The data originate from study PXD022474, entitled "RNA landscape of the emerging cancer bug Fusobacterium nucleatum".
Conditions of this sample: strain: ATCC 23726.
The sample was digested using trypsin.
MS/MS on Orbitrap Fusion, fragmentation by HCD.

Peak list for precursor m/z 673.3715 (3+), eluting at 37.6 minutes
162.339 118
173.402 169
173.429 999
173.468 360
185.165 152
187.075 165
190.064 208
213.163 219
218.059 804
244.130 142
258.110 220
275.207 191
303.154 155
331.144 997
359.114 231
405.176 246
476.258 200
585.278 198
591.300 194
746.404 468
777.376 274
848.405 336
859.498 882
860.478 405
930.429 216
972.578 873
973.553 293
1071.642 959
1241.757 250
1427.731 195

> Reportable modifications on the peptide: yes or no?
Yes, the following: carbamidomethylation on C1.

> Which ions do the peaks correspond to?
{"275.207": "y2 +KK", "746.404": "y6", "859.498": "y7 +I", "972.578": "y8 +I", "1071.642": "y9 +V", "1241.757": "y11 +AV", "218.059": "b2 +C[Carbamidomethyl]G", "331.144": "b3 +L", "591.300": "b5 +LF", "848.405": "b8 +GEA", "190.064": "a2", "303.154": "a3", "258.110": "int(GEA)", "405.176": "int(FGEA)"}

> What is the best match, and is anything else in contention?
1. C[Carbamidomethyl]GLLFGEAVVIINDEIKK: 99%

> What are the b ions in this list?
b2, b3, b5 and b8.